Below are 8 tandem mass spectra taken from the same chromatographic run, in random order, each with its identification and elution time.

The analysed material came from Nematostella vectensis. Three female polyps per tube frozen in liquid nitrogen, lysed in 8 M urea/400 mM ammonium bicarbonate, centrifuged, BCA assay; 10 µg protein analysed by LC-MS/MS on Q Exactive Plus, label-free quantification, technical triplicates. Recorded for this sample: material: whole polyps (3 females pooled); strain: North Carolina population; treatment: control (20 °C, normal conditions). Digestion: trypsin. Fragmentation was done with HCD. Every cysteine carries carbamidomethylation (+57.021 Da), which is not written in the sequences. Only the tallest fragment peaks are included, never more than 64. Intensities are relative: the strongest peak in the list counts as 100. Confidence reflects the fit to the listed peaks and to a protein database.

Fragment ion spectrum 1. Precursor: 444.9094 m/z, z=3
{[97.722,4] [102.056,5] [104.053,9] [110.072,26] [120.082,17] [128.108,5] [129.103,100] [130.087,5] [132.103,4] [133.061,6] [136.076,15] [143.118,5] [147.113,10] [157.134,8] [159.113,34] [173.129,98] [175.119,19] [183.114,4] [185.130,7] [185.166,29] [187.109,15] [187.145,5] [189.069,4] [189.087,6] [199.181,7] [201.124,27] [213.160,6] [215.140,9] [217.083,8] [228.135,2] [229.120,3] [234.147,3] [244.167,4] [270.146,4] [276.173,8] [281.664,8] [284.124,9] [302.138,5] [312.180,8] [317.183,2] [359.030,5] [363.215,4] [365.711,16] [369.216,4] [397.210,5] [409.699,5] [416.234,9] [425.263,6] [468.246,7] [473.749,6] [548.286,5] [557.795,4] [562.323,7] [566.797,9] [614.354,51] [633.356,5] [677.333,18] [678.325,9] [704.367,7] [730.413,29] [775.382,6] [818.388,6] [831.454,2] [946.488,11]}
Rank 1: SLSVDTPAHLHR
Confidence: 99%
Alternatives: none found
Peak identities:
{[97.722,4][n/a] [102.056,5][n/a] [104.053,9][n/a] [110.072,26][imm H] [120.082,17][n/a] [128.108,5][n/a] [129.103,100][n/a] [130.087,5][n/a] [132.103,4][n/a] [133.061,6][n/a] [136.076,15][n/a] [143.118,5][n/a] [147.113,10][n/a] [157.134,8][n/a] [159.113,34][n/a] [173.129,98][a2+] [175.119,19][y1+] [183.114,4][b2-H2O+] [185.130,7][n/a] [185.166,29][n/a] [187.109,15][n/a] [187.145,5][n/a] [189.069,4][n/a] [189.087,6][n/a] [199.181,7][n/a] [201.124,27][b2+] [213.160,6][n/a] [215.140,9][n/a] [217.083,8][n/a] [228.135,2][n/a] [229.120,3][n/a] [234.147,3][n/a] [244.167,4][n/a] [270.146,4][b3-H2O+] [276.173,8][n/a] [281.664,8][y4++] [284.124,9][int. SVD-H2O] [302.138,5][int. SVD] [312.180,8][y2+] [317.183,2][y5++] [359.030,5][n/a] [363.215,4][n/a] [365.711,16][y6++] [369.216,4][b4-H2O+] [397.210,5][n/a] [409.699,5][n/a] [416.234,9][y7++] [425.263,6][y3+] [468.246,7][n/a] [473.749,6][y8++] [548.286,5][n/a] [557.795,4][y10-H2O++] [562.323,7][y4+] [566.797,9][y10++] [614.354,51][n/a] [633.356,5][y5+] [677.333,18][n/a] [678.325,9][n/a] [704.367,7][n/a] [730.413,29][y6+] [775.382,6][n/a] [818.388,6][n/a] [831.454,2][y7+] [946.488,11][y8+]}
Elution time: 41.9 minutes

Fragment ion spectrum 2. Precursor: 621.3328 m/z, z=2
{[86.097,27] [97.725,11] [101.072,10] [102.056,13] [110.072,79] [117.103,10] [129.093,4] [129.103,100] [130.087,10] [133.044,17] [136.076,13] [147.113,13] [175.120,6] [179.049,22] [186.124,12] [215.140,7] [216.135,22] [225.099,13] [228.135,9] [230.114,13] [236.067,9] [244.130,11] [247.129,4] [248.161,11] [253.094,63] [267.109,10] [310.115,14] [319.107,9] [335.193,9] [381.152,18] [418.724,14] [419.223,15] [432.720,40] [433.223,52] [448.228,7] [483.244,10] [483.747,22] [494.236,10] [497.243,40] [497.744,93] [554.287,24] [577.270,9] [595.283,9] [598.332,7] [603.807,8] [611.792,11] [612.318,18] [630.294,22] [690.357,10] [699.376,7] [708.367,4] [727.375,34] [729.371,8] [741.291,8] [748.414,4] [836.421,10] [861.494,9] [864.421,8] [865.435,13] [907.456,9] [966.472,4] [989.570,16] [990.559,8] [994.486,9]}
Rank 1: DHGAITIQASKT
Confidence: 99%
Alternatives: none found
Peak identities:
{[86.097,27][imm L/I] [97.725,11][n/a] [101.072,10][imm Q] [102.056,13][y1-H2O+] [110.072,79][imm H] [117.103,10][n/a] [129.093,4][n/a] [129.103,100][n/a] [130.087,10][n/a] [133.044,17][n/a] [136.076,13][n/a] [147.113,13][n/a] [175.120,6][n/a] [179.049,22][n/a] [186.124,12][n/a] [215.140,7][int. IT] [216.135,22][int. SK] [225.099,13][a2+] [228.135,9][n/a] [230.114,13][n/a] [236.067,9][n/a] [244.130,11][n/a] [247.129,4][n/a] [248.161,11][y2+] [253.094,63][b2+] [267.109,10][n/a] [310.115,14][b3+] [319.107,9][n/a] [335.193,9][y3+] [381.152,18][b4+] [418.724,14][b8++] [419.223,15][b8++ isotope] [432.720,40][n/a] [433.223,52][n/a] [448.228,7][n/a] [483.244,10][n/a] [483.747,22][n/a] [494.236,10][b5+] [497.243,40][n/a] [497.744,93][b10++] [554.287,24][n/a] [577.270,9][b6-H2O+] [595.283,9][b6+] [598.332,7][n/a] [603.807,8][n/a] [611.792,11][n/a] [612.318,18][parent-H2O++] [630.294,22][n/a] [690.357,10][b7-H2O+] [699.376,7][n/a] [708.367,4][b7+] [727.375,34][n/a] [729.371,8][n/a] [741.291,8][n/a] [748.414,4][y7+] [836.421,10][b8+] [861.494,9][y8+] [864.421,8][n/a] [865.435,13][n/a] [907.456,9][b9+] [966.472,4][n/a] [989.570,16][y10+] [990.559,8][n/a] [994.486,9][b10+]}
Elution time: 39.6 minutes

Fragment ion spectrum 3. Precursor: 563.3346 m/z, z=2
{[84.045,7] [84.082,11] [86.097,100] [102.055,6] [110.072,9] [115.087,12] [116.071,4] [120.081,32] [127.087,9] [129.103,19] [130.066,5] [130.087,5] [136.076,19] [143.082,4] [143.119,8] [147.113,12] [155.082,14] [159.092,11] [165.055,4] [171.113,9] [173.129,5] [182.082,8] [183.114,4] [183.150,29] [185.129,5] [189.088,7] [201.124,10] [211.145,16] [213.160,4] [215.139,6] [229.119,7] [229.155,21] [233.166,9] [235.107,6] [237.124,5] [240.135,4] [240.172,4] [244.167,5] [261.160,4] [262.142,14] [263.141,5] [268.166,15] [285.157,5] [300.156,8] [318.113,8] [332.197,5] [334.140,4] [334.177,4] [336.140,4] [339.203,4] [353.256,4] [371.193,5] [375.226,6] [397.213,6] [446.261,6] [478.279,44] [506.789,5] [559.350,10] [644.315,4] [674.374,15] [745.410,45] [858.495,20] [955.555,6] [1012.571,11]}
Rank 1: LGPLADIAIDK
Confidence: 99%
Alternatives: none found
Peak identities:
{[84.045,7][n/a] [84.082,11][imm K-NH3] [86.097,100][imm L/I] [102.055,6][n/a] [110.072,9][n/a] [115.087,12][n/a] [116.071,4][n/a] [120.081,32][n/a] [127.087,9][int. GP-CO] [129.103,19][y1-H2O+] [130.066,5][n/a] [130.087,5][y1-NH3+] [136.076,19][n/a] [143.082,4][n/a] [143.119,8][a2+] [147.113,12][y1+] [155.082,14][int. GP] [159.092,11][n/a] [165.055,4][n/a] [171.113,9][b2+] [173.129,5][n/a] [182.082,8][n/a] [183.114,4][n/a] [183.150,29][int. PL-CO] [185.129,5][int. LA] [189.088,7][n/a] [201.124,10][int. DI-CO] [211.145,16][int. PL] [213.160,4][n/a] [215.139,6][n/a] [229.119,7][int. DI] [229.155,21][n/a] [233.166,9][n/a] [235.107,6][n/a] [237.124,5][n/a] [240.135,4][n/a] [240.172,4][a3+] [244.167,5][n/a] [261.160,4][n/a] [262.142,14][y2+] [263.141,5][n/a] [268.166,15][b3+] [285.157,5][n/a] [300.156,8][int. LAD] [318.113,8][n/a] [332.197,5][n/a] [334.140,4][n/a] [334.177,4][n/a] [336.140,4][n/a] [339.203,4][int. GPLA] [353.256,4][n/a] [371.193,5][int. ADIA] [375.226,6][y3+] [397.213,6][int. PLAD] [446.261,6][y4+] [478.279,44][y9++] [506.789,5][y10++] [559.350,10][y5+] [644.315,4][n/a] [674.374,15][y6+] [745.410,45][y7+] [858.495,20][y8+] [955.555,6][y9+] [1012.571,11][y10+]}
Elution time: 95.1 minutes

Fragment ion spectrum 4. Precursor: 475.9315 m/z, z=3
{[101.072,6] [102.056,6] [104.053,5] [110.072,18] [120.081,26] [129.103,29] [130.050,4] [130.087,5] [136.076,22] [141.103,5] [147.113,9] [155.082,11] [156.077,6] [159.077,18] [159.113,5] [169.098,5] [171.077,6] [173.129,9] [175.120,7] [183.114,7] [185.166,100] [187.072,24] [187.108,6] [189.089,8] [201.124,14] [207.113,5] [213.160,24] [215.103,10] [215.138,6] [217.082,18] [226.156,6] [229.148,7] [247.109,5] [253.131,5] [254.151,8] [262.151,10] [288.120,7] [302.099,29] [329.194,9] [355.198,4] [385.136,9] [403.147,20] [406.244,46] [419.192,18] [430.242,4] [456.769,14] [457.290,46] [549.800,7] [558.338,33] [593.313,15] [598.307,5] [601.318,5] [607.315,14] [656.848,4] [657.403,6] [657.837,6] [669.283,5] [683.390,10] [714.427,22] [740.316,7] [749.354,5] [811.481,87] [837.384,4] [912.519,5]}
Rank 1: IVDADTPGVTPGRK
Confidence: 99%
Alternatives: none found
Peak identities:
{[101.072,6][n/a] [102.056,6][n/a] [104.053,5][n/a] [110.072,18][n/a] [120.081,26][n/a] [129.103,29][y1-H2O+] [130.050,4][n/a] [130.087,5][y1-NH3+] [136.076,22][n/a] [141.103,5][n/a] [147.113,9][y1+] [155.082,11][int. PG] [156.077,6][n/a] [159.077,18][int. DA-CO] [159.113,5][n/a] [169.098,5][n/a] [171.077,6][n/a] [173.129,9][int. VT-CO] [175.120,7][n/a] [183.114,7][int. VT-H2O] [185.166,100][a2+] [187.072,24][int. DA] [187.108,6][int. VD-CO] [189.089,8][int. DT-CO] [201.124,14][int. VT] [207.113,5][n/a] [213.160,24][b2+] [215.103,10][int. VD] [215.138,6][n/a] [217.082,18][int. DT] [226.156,6][n/a] [229.148,7][y4++] [247.109,5][n/a] [253.131,5][n/a] [254.151,8][int. PGV] [262.151,10][n/a] [288.120,7][int. ADT] [302.099,29][int. DAD] [329.194,9][n/a] [355.198,4][int. TPGV] [385.136,9][n/a] [403.147,20][int. DADT] [406.244,46][y8++] [419.192,18][n/a] [430.242,4][n/a] [456.769,14][y9++] [457.290,46][y4+] [549.800,7][y11++] [558.338,33][y5+] [593.313,15][n/a] [598.307,5][y12-H2O++] [601.318,5][n/a] [607.315,14][y12++] [656.848,4][y13++] [657.403,6][y6+] [657.837,6][n/a] [669.283,5][n/a] [683.390,10][n/a] [714.427,22][y7+] [740.316,7][n/a] [749.354,5][n/a] [811.481,87][y8+] [837.384,4][n/a] [912.519,5][n/a]}
Elution time: 40.4 minutes

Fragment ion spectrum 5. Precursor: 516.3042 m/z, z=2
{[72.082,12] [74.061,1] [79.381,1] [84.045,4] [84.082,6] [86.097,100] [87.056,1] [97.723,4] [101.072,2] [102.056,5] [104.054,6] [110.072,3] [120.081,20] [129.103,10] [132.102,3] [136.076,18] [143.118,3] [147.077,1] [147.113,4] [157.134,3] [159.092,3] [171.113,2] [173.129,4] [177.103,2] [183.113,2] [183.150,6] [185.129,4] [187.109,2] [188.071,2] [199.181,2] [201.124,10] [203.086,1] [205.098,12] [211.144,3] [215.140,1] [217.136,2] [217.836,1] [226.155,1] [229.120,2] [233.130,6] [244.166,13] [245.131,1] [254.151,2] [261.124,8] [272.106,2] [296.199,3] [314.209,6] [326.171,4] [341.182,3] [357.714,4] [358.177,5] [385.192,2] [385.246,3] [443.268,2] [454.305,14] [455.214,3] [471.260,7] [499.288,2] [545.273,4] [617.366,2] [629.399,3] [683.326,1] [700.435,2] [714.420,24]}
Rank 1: FGIPYPLPK
Confidence: 99%
Alternatives: none found
Peak identities:
{[72.082,12][n/a] [74.061,1][n/a] [79.381,1][n/a] [84.045,4][n/a] [84.082,6][imm K-NH3] [86.097,100][imm L/I] [87.056,1][n/a] [97.723,4][n/a] [101.072,2][n/a] [102.056,5][n/a] [104.054,6][n/a] [110.072,3][n/a] [120.081,20][imm F] [129.103,10][y1-H2O+] [132.102,3][n/a] [136.076,18][imm Y] [143.118,3][int. GI-CO] [147.077,1][n/a] [147.113,4][y1+] [157.134,3][n/a] [159.092,3][n/a] [171.113,2][int. GI] [173.129,4][n/a] [177.103,2][a2+] [183.113,2][n/a] [183.150,6][int. IP-CO] [185.129,4][n/a] [187.109,2][n/a] [188.071,2][n/a] [199.181,2][n/a] [201.124,10][n/a] [203.086,1][n/a] [205.098,12][b2+] [211.144,3][int. IP] [215.140,1][n/a] [217.136,2][n/a] [217.836,1][n/a] [226.155,1][y2-H2O+] [229.120,2][n/a] [233.130,6][int. PY-CO] [244.166,13][y2+] [245.131,1][n/a] [254.151,2][n/a] [261.124,8][int. PY] [272.106,2][n/a] [296.199,3][n/a] [314.209,6][n/a] [326.171,4][n/a] [341.182,3][n/a] [357.714,4][y6++] [358.177,5][int. PYP] [385.192,2][n/a] [385.246,3][n/a] [443.268,2][n/a] [454.305,14][y4+] [455.214,3][n/a] [471.260,7][int. IPYP] [499.288,2][n/a] [545.273,4][n/a] [617.366,2][y5+] [629.399,3][n/a] [683.326,1][n/a] [700.435,2][n/a] [714.420,24][y6+]}
Elution time: 100.3 minutes

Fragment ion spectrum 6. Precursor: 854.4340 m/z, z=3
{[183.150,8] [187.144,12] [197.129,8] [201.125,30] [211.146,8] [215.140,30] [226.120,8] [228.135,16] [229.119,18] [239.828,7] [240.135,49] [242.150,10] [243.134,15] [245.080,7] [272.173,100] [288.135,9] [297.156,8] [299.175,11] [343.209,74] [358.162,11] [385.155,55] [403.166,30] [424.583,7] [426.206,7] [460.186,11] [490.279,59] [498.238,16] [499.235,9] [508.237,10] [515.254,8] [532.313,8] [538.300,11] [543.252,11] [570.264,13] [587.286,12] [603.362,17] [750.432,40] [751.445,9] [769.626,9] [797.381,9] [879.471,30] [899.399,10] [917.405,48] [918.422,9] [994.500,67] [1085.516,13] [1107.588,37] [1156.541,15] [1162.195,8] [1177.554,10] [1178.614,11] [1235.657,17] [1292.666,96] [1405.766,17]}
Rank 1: ELCLADSQPAAIGGALDEFIFAPR
Confidence: 99%
Alternatives: none found
Peak identities:
{[183.150,8][n/a] [187.144,12][n/a] [197.129,8][n/a] [201.125,30][int. LD-CO] [211.146,8][n/a] [215.140,30][a2+] [226.120,8][int. QP] [228.135,16][int. IGG] [229.119,18][int. LD] [239.828,7][n/a] [240.135,49][int. PAA] [242.150,10][int. AIG] [243.134,15][b2+] [245.080,7][int. DE] [272.173,100][y2+] [288.135,9][n/a] [297.156,8][int. QPA] [299.175,11][int. AIGG] [343.209,74][y3+] [358.162,11][int. LDE] [385.155,55][b3-H2O+] [403.166,30][b3+] [424.583,7][n/a] [426.206,7][n/a] [460.186,11][int. CLAD] [490.279,59][y4+] [498.238,16][b4-H2O+] [499.235,9][n/a] [508.237,10][n/a] [515.254,8][n/a] [532.313,8][n/a] [538.300,11][n/a] [543.252,11][n/a] [570.264,13][n/a] [587.286,12][b5+] [603.362,17][y5+] [750.432,40][y6+] [751.445,9][n/a] [769.626,9][n/a] [797.381,9][n/a] [879.471,30][y7+] [899.399,10][b8-H2O+] [917.405,48][b8+] [918.422,9][n/a] [994.500,67][y8+] [1085.516,13][n/a] [1107.588,37][y9+] [1156.541,15][b11+] [1162.195,8][n/a] [1177.554,10][n/a] [1178.614,11][y10+] [1235.657,17][y11+] [1292.666,96][y12+] [1405.766,17][y13+]}
Elution time: 150.4 minutes

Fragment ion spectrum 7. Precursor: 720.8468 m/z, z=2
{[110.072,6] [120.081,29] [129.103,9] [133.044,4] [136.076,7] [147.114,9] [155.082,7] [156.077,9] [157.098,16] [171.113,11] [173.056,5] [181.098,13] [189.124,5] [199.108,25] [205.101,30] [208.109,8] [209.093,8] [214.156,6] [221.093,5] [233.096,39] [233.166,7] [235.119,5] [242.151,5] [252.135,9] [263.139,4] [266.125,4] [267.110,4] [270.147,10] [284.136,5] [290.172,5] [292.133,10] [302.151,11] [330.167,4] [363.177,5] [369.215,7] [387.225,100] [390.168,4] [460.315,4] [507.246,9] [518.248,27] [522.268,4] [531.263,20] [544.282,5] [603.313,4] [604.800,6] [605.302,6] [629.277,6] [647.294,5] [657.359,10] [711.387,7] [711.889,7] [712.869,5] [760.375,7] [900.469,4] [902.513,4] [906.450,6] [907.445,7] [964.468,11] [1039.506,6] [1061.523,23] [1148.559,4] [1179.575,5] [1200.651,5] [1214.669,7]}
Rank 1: TMFPGFIEPHQH
Confidence: 99%
Alternatives: none found
Peak identities:
{[110.072,6][imm H] [120.081,29][imm F] [129.103,9][n/a] [133.044,4][n/a] [136.076,7][n/a] [147.114,9][n/a] [155.082,7][n/a] [156.077,9][y1+] [157.098,16][n/a] [171.113,11][n/a] [173.056,5][n/a] [181.098,13][n/a] [189.124,5][n/a] [199.108,25][n/a] [205.101,30][a2+] [208.109,8][n/a] [209.093,8][n/a] [214.156,6][n/a] [221.093,5][n/a] [233.096,39][b2+] [233.166,7][n/a] [235.119,5][n/a] [242.151,5][n/a] [252.135,9][n/a] [263.139,4][n/a] [266.125,4][y2-H2O+] [267.110,4][y2-NH3+] [270.147,10][n/a] [284.136,5][y2+] [290.172,5][n/a] [292.133,10][n/a] [302.151,11][int. FPG] [330.167,4][n/a] [363.177,5][int. PHQ] [369.215,7][n/a] [387.225,100][n/a] [390.168,4][n/a] [460.315,4][n/a] [507.246,9][n/a] [518.248,27][y4+] [522.268,4][n/a] [531.263,20][y9++] [544.282,5][int. PGFIE] [603.313,4][n/a] [604.800,6][y10++] [605.302,6][y10++ isotope] [629.277,6][y5-H2O+] [647.294,5][y5+] [657.359,10][n/a] [711.387,7][n/a] [711.889,7][n/a] [712.869,5][n/a] [760.375,7][y6+] [900.469,4][n/a] [902.513,4][n/a] [906.450,6][n/a] [907.445,7][y7+] [964.468,11][y8+] [1039.506,6][n/a] [1061.523,23][y9+] [1148.559,4][n/a] [1179.575,5][n/a] [1200.651,5][n/a] [1214.669,7][n/a]}
Elution time: 86.6 minutes

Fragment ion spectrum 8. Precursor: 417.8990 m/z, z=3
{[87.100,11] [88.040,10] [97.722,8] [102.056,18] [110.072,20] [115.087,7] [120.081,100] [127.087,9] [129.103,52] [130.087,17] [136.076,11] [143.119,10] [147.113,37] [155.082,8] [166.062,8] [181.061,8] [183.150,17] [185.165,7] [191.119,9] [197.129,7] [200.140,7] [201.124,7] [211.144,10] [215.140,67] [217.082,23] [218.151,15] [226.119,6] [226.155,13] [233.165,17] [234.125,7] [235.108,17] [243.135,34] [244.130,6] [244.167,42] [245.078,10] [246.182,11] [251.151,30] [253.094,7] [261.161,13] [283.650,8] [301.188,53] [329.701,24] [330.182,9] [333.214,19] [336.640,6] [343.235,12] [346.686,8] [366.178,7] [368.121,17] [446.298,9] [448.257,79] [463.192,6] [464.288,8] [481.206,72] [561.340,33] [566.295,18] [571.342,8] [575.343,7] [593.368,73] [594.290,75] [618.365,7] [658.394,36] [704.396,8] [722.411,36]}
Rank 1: LHDDLPLFGPK
Confidence: 99%
Alternatives: none found
Peak identities:
{[87.100,11][n/a] [88.040,10][imm D] [97.722,8][n/a] [102.056,18][n/a] [110.072,20][imm H] [115.087,7][n/a] [120.081,100][imm F] [127.087,9][int. GP-CO] [129.103,52][y1-H2O+] [130.087,17][y1-NH3+] [136.076,11][n/a] [143.119,10][n/a] [147.113,37][y1+] [155.082,8][int. GP] [166.062,8][n/a] [181.061,8][n/a] [183.150,17][int. LP-CO] [185.165,7][n/a] [191.119,9][n/a] [197.129,7][n/a] [200.140,7][n/a] [201.124,7][n/a] [211.144,10][int. LP] [215.140,67][n/a] [217.082,23][n/a] [218.151,15][n/a] [226.119,6][n/a] [226.155,13][y2-H2O+] [233.165,17][int. LF-CO] [234.125,7][n/a] [235.108,17][n/a] [243.135,34][n/a] [244.130,6][n/a] [244.167,42][y2+] [245.078,10][n/a] [246.182,11][n/a] [251.151,30][b2+] [253.094,7][int. HD] [261.161,13][int. LF] [283.650,8][n/a] [301.188,53][y3+] [329.701,24][y6++] [330.182,9][n/a] [333.214,19][n/a] [336.640,6][n/a] [343.235,12][n/a] [346.686,8][n/a] [366.178,7][b3+] [368.121,17][int. HDD] [446.298,9][n/a] [448.257,79][y4+] [463.192,6][b4-H2O+] [464.288,8][n/a] [481.206,72][b4+] [561.340,33][y5+] [566.295,18][a5+] [571.342,8][n/a] [575.343,7][n/a] [593.368,73][n/a] [594.290,75][b5+] [618.365,7][n/a] [658.394,36][y6+] [704.396,8][n/a] [722.411,36][n/a]}
Elution time: 83.4 minutes